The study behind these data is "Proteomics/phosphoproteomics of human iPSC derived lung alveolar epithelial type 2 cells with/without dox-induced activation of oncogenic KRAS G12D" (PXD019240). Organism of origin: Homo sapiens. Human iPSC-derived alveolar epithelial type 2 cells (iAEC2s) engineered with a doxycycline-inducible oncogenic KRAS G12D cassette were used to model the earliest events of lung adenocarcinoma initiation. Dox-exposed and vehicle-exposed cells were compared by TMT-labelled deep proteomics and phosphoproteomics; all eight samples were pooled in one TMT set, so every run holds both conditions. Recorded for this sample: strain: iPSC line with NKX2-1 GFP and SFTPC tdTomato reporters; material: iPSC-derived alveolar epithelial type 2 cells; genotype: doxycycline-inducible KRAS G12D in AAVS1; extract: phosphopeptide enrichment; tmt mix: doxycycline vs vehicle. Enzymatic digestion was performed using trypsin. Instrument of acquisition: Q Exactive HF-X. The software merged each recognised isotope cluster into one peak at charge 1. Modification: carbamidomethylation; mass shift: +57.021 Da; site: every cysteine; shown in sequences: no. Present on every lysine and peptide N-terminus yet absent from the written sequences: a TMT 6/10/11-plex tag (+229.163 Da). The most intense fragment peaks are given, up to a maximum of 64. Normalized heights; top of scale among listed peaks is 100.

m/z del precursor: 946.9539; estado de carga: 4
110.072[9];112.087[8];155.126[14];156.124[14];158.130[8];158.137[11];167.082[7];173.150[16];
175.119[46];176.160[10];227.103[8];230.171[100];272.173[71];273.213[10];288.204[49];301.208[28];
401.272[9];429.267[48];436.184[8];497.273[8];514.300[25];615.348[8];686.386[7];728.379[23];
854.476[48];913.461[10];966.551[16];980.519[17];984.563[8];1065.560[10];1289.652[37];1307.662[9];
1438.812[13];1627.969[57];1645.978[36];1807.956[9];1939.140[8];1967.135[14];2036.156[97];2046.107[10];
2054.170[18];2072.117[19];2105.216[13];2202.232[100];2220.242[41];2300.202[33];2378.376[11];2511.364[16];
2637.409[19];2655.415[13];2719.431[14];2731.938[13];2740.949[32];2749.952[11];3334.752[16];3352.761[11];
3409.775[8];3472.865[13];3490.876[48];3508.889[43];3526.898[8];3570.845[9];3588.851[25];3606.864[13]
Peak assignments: 112.087: immonium R-NH3; 175.119: y1; 230.171: whole tag; 273.213: a1; 288.204: y2; 301.208: b1; 401.272: a2; 429.267: b2; 497.273: y4-NH3; 514.300: y4; 615.348: y5; 686.386: y6; 728.379: b5; 854.476: y8; 913.461: b7; 980.519: y10-H3PO4; 1289.652: y13-H3PO4; 1438.812: b10; 1939.140: a13; 1967.135: b13; 2036.156: b14-H3PO4; 2300.202: b16-H3PO4
Peptide candidates:
1. AQPSDNAPAKGNKS[Phospho]PS[Phospho]PPDGS[Phospho]PAATPEIR (fairly confident, 95%)
Mods: phosphorylation on S14, phosphorylation on S16 and phosphorylation on S21
Calculated mass: 3783.7880 Da
Precursor error: -0.4 ppm
Cleavages seen: 12 of 28
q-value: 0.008
Stretches of unproven order: P3-D5, N6-A7, P8-K10, G11-K13, S14-S21, P22-A23, P26-E27